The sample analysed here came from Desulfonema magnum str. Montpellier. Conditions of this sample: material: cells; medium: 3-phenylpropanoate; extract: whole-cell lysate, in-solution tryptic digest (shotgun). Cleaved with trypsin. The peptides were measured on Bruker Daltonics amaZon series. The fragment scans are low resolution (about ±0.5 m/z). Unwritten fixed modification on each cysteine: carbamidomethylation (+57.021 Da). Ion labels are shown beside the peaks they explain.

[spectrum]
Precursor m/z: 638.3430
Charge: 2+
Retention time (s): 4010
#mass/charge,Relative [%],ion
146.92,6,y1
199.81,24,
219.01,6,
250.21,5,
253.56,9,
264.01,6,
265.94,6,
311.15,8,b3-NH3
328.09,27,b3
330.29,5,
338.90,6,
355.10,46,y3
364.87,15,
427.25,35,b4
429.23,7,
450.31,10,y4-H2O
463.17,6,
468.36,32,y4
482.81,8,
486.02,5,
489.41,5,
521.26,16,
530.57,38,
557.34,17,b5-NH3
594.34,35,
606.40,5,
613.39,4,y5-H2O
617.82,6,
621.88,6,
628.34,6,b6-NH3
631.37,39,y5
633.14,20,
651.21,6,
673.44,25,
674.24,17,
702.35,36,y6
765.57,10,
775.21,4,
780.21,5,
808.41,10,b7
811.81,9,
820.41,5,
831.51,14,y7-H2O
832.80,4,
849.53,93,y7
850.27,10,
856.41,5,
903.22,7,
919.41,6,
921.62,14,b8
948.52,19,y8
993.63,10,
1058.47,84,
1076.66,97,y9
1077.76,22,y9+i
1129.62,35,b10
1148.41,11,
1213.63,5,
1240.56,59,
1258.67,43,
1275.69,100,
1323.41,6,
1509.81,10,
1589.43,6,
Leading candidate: AQQVFAYIAHK (confidence 0.99)
PTMs: none
Molecular formula: C60H90N16O15
Calculated mass: 1274.6772 Da
Precursor mass error: -4.5 ppm
Explained intensity: 45%
Bond coverage: 8 of 10
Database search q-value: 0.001
Protein match: Electron transfer flavoprotein (dnm_006980, A0A975BGC6)
Taxon: Desulfonema magnum
Neutral mass: 1274.671 Da
Residues the ladder does not order: A1-Q2, A9-H10